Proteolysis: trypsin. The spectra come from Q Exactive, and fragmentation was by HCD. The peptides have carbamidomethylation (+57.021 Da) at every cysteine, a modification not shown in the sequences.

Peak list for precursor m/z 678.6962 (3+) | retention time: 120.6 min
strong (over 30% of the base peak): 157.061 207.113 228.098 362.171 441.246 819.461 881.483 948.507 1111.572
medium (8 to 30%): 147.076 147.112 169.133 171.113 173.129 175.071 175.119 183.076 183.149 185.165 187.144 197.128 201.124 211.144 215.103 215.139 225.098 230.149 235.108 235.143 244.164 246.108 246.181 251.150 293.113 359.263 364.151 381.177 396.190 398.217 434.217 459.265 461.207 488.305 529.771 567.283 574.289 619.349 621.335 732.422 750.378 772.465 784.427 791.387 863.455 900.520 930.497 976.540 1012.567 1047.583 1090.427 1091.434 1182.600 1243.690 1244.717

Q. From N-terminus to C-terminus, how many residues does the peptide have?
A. It contains 18 residues.

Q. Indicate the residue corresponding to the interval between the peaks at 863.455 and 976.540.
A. The spacing of 113.085 matches leucine or isoleucine (L/I), whose residue mass is 113.084.

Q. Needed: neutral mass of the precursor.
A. Mass (neutral) 2033.067 Da, computed as (m/z − 1.00728) × 3.

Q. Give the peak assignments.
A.
y7 863.455
y6 750.378
y9 1047.583
y1 175.119
y8 976.540
y11 1243.690
b2 225.098
b17^2+ 930.497
y5 621.335
b5 567.283
b7 791.387
b7^2+ 396.190
b10^2+ 529.771

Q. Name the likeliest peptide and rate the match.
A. HSTQIHSPVAIIELEFGR
Confidence: 99%

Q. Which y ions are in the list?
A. y1, y5, y6, y7, y8, y9 and y11.

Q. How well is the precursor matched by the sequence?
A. Error in ppm: -1.3 (calculated m/z 678.6971).

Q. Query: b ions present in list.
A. b2, b5, b7, b10 and b17.